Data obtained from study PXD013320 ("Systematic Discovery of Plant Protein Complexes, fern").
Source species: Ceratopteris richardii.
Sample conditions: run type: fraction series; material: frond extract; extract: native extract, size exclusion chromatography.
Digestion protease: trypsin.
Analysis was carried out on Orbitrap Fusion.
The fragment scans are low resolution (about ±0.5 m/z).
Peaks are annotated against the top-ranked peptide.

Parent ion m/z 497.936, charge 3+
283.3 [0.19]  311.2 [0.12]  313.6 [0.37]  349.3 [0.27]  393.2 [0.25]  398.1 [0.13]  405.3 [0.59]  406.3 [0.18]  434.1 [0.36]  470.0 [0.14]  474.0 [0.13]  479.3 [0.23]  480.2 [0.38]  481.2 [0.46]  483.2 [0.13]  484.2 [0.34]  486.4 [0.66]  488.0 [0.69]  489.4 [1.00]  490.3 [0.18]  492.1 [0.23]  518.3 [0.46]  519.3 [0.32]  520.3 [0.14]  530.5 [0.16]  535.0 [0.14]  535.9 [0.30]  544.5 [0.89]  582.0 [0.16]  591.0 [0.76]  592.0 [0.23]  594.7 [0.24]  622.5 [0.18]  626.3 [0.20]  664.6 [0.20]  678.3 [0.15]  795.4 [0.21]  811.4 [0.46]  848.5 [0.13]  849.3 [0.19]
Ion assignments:
  313.6 b5^2
  349.3 b6^2
  398.1 y6^2
  405.3 y3
  434.1 y7^2
  488.0 b8^2
  492.1 precursor-H2O^3
  518.3 y4
  544.5 b9^2
  626.3 b5
  795.4 y6
  811.4 b7
Potential peptides:
#1 RNELIANYLTER: near certain, 99%
Mods: none
Calculated mass: 1490.7841 Da
Matched intensity: 39%
Order not shown by the fragments: R1-I5, T10-R12